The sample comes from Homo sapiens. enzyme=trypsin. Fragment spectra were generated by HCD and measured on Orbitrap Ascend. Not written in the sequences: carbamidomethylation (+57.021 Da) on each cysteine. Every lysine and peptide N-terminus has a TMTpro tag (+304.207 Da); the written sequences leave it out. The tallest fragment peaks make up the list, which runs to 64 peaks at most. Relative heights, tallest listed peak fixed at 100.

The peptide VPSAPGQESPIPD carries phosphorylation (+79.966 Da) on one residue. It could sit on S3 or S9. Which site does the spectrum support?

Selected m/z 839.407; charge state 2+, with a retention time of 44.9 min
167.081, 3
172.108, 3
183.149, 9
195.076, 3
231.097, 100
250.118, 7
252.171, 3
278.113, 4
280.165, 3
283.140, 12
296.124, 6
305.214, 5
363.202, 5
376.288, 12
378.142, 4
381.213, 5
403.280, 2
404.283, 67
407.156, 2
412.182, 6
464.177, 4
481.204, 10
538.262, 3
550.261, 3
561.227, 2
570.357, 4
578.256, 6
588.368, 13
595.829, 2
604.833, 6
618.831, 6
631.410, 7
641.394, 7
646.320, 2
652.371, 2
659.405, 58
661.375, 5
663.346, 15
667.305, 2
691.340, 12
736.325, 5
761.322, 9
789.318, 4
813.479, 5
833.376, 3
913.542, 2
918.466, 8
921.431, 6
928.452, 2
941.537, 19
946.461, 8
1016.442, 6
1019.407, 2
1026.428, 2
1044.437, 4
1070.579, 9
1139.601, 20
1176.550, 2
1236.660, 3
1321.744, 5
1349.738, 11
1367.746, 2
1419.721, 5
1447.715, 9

There is a fit between b3 at 588.368, b4 at 659.405 and b7 at 941.537 and S9, and none between b3 at 588.368, b4 at 659.405 and b7 at 941.537 and S3. The position is S9, as in VPSAPGQES[Phospho]PIPD.

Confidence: very high, 99%
Ion assignments:
* 231.097 = y2
* 283.140 = internal PGQ
* 305.214 = intact tag
* 376.288 = a1
* 378.142 = internal S[Phospho]PI
* 404.283 = b1
* 412.182 = internal PGQE
* 538.262 = internal PSAPGQ
* 570.357 = b3-H2O
* 588.368 = b3
* 631.410 = a4
* 641.394 = b4-H2O
* 659.405 = b4
* 813.479 = b6
* 913.542 = a7
* 921.431 = y9-H3PO4
* 941.537 = b7
* 1019.407 = y9
* 1070.579 = b8
* 1139.601 = b9-H3PO4
* 1176.550 = y12-H3PO4
* 1236.660 = b10-H3PO4
* 1349.738 = b11-H3PO4
* 1419.721 = a11
* 1447.715 = b11